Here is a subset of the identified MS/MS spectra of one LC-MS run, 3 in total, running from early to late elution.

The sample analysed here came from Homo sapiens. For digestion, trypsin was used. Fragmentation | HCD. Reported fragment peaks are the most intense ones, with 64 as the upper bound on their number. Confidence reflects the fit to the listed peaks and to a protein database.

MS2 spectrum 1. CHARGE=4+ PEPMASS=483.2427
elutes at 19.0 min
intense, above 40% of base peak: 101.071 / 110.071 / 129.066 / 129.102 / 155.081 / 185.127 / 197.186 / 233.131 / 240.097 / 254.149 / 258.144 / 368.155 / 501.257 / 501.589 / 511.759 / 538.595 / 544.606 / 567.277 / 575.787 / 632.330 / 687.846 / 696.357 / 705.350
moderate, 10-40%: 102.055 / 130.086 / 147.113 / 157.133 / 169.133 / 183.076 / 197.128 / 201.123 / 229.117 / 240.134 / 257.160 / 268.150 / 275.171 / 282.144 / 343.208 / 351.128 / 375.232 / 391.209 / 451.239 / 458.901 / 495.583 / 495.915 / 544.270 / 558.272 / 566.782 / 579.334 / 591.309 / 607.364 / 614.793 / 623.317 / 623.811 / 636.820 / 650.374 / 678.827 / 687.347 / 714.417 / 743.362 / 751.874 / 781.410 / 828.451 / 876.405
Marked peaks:
| m/z | ion |
|---|---|
| 632.330 | y10 2+ |
| 575.787 | y9 2+ |
| 511.759 | y8 2+ |
| 567.277 | y9-NH3 2+ |
| 368.155 | ETH internal |
| 155.081 | a2 |
| 687.846 | y11-NH3 2+ |
| 696.357 | y11 2+ |
| 110.071 | imm(H) |
| 101.071 | imm(Q) |
| 254.149 | a3 |
| 129.102 | y1-H2O |
| 258.144 | y2-NH3 |
| 183.076 | b2 |
| 102.055 | imm(E) |
| 147.113 | y1 |
| 623.811 | y10-NH3 2+ |
| 751.874 | y12-NH3 2+ |
| 282.144 | b3 |
| 275.171 | y2 |
| 687.347 | y11-H2O 2+ |
| 257.160 | y2-H2O |
| 130.086 | y1-NH3 |
First choice: [Gln->pyro-Glu]-QAVEQQIQSHRETHQK
Probability correct: 99%
Cleavages seen: 8 of 15
Protein match: Kinesin-1 heavy chain (KIF5B, P33176)
Taxon: Homo sapiens
Order not fixed by the main ion series: Q1-A2, E4-Q5, S9-H14

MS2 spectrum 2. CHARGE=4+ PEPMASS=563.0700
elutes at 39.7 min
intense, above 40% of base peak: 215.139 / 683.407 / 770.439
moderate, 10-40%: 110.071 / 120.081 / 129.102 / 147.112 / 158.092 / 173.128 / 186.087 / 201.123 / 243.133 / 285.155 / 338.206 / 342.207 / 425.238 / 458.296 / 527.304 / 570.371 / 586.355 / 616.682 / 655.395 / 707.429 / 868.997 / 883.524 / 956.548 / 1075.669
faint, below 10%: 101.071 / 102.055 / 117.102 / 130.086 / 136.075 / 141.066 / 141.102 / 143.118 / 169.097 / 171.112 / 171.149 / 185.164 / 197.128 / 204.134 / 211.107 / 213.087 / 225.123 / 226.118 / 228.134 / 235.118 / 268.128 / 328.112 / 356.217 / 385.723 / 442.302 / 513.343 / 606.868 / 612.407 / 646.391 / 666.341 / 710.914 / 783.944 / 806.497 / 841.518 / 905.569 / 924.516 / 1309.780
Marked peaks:
| m/z | ion |
|---|---|
| 570.371 | y5 |
| 285.155 | b3 |
| 186.087 | b2 |
| 110.071 | imm(H) |
| 158.092 | a2 |
| 655.395 | y12 2+ |
| 868.997 | y16 2+ |
| 129.102 | y1-H2O |
| 707.429 | y6 |
| 147.112 | y1 |
| 1075.669 | y10 |
| 101.071 | imm(Q) |
| 924.516 | y17-NH3 2+ |
| 806.497 | y7 |
| 130.086 | y1-NH3 |
| 102.055 | imm(E) |
| 606.868 | y11 2+ |
| 1309.780 | y12 |
| 268.128 | b3-NH3 |
| 905.569 | y8 |
| 710.914 | y13-NH3 2+ |
| 783.944 | y14 2+ |
| 204.134 | y2 |
First choice: NAVVQGLEQPHGLVVHPLRGK at M+1
Probability correct: 85%
Also possible: NAVVQ[Deamidated]GLEQPHGLVVHPLRGK [5%]
Cleavages seen: 13 of 20
Protein match: Prolow-density lipoprotein receptor-related protein 1 (LRP1, Q07954)
Taxon: Homo sapiens
Order not fixed by the main ion series: N1-A2, V4-Q5, G6-L7, E8-Q9, G12-L13, P17-R19

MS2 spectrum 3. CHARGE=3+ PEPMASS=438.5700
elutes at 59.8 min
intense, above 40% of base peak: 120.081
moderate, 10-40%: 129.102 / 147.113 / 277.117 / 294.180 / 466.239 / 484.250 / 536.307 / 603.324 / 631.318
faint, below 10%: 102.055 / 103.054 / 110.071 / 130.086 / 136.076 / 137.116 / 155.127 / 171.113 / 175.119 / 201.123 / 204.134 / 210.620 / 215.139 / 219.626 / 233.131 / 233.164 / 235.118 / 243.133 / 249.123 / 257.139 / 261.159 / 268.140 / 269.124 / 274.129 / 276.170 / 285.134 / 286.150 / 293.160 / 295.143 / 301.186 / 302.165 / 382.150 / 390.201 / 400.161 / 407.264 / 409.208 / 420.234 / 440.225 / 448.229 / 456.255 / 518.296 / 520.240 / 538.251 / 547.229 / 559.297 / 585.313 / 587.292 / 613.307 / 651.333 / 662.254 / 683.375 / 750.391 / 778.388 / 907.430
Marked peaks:
| m/z | ion |
|---|---|
| 120.081 | imm(F) |
| 294.180 | y2 |
| 484.250 | b4 |
| 466.239 | b4-H2O |
| 147.113 | y1 |
| 631.318 | b5 |
| 603.324 | a5 |
| 129.102 | y1-H2O |
| 277.117 | FE internal |
| 536.307 | y4 |
| 683.375 | y5 |
| 407.264 | y3 |
| 130.086 | y1-NH3 |
| 269.124 | b2-NH3 |
| 286.150 | b2 |
| 518.296 | y4-H2O |
| 613.307 | b5-H2O |
| 215.139 | EI-CO internal |
| 249.123 | TF internal |
| 268.140 | b2-H2O |
| 102.055 | a1 |
| 456.255 | a4 |
| 390.201 | FEI internal |
| 276.170 | y2-H2O |
| 243.133 | EI internal |
| 233.164 | IF-CO internal |
| 750.391 | a6 |
| 778.388 | b6 |
| 907.430 | b7 |
| 204.134 | y3 2+ |
| 295.143 | FF internal |
| 261.159 | IF internal |
First choice: ERPTFFEIFK
Probability correct: 90%
Cleavages seen: 7 of 9
Protein match: Breast cancer type 2 susceptibility protein (BRCA2, P51587)
Taxon: Homo sapiens
Order not fixed by the main ion series: E1-R2, P3-T4